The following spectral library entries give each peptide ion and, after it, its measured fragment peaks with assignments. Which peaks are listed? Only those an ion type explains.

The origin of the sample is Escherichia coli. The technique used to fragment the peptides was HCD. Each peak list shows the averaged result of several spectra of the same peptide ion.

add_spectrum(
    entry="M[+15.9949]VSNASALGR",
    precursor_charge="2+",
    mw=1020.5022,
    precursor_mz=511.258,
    mz=np.array([219.116, 775.406, 247.111, 175.119, 688.375, 503.296, 574.331, 416.262, 232.141, 345.224, 183.113, 874.473, 334.144, 758.382, 479.259, 158.093, 757.395, 112.087, 270.145]),
    intensity=np.array([999, 943, 263, 258, 256, 246, 180, 108, 104, 103, 95, 90, 79, 75, 74, 60, 54, 53, 49]),
    label=["a2", "y8", "b2", "y1", "y7", "y5", "y6", "y4", "y2", "y3", "b2-64", "y9", "b3", "y8-17", "p-64^2+", "y1-17", "y8-18", "Imm-R-17", "b3-64"]
)
ID confidence: 99%